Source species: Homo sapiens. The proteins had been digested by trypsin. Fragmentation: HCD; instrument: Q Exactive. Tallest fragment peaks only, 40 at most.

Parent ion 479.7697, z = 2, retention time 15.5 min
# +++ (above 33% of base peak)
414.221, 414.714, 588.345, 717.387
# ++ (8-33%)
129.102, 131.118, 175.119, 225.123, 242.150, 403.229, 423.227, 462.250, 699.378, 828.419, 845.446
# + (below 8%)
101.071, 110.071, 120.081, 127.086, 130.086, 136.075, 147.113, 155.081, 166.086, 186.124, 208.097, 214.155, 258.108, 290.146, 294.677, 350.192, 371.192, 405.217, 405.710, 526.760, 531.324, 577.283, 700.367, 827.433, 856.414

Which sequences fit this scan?
IQEGKLDR 0.99

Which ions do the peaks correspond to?
717.387	y6+
414.714	y7-NH3++
588.345	y5+
414.221	y7-H2O++
175.119	y1+
845.446	y7+
242.150	b2+
828.419	y7-NH3+
423.227	y7++
403.229	y3+
225.123	b2-NH3+
699.378	y6-H2O+
350.192	y6-H2O++
290.146	y2+
700.367	y6-NH3+
531.324	y4+
258.108	QE internal
294.677	y5++
186.124	GK internal
371.192	b3+
827.433	y7-H2O+
101.071	Q immonium
214.155	a2+

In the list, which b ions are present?
b2 and b3.

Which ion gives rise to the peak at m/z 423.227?
Identity of m/z 423.227: y7++ - the last 7 residues (QEGKLDR), charge 2+.

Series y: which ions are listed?
y1, y2, y3, y4, y5, y6 and y7.

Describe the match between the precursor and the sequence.
From the calculated m/z, 479.7694, an error of +0.5 ppm follows.